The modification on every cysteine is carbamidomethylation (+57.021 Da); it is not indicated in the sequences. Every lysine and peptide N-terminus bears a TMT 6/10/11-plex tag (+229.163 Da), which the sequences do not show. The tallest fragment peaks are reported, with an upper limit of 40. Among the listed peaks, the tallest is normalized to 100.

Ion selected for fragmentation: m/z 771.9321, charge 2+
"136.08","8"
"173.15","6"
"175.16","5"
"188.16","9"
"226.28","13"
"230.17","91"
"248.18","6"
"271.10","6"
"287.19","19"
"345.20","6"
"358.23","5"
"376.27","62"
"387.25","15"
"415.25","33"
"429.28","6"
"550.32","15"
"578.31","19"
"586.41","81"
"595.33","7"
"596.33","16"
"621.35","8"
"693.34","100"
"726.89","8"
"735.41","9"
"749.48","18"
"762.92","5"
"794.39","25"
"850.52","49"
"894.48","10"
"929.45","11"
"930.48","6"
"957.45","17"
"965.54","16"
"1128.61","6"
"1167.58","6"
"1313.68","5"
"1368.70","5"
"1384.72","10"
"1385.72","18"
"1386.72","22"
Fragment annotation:
y(1)	376.27
y(3)	586.41
y(4)	749.48
y(5)	850.52
y(6)	965.54
y(7)	1128.61
b(1)	287.19
b(2)	415.25
b(3)	578.31
b(4)	693.34
b(5)	794.39
b(6)	957.45
b(8)	1167.58
a(2)	387.25
a(3)	550.32
a(6)	929.45
immonium Y	136.08
whole tag	230.17
ID: GQYN[Deamidated]TYPIK (confidence 0.99)
Modifications: deamidation on N4
Calculated monoisotopic mass: 1541.8495 Da
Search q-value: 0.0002
Protein match: Protein transport protein Sec61 subunit alpha isoform 1 (SEC61A1, P61619)
Residues: 274-282
Protein's organism: Homo sapiens

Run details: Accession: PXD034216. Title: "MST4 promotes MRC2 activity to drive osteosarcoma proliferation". Sampled organism(s): Homo sapiens. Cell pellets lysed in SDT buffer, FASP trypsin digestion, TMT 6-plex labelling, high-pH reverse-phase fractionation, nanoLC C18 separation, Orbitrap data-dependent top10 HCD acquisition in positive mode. The sample: strain: SaOS-2; material: osteosarcoma cells; tmt mix: MST4 overexpression and empty vector control, three replicates each. Cleaved with trypsin. The mass spectrometer used was Orbitrap Fusion, with HCD as the fragmentation method.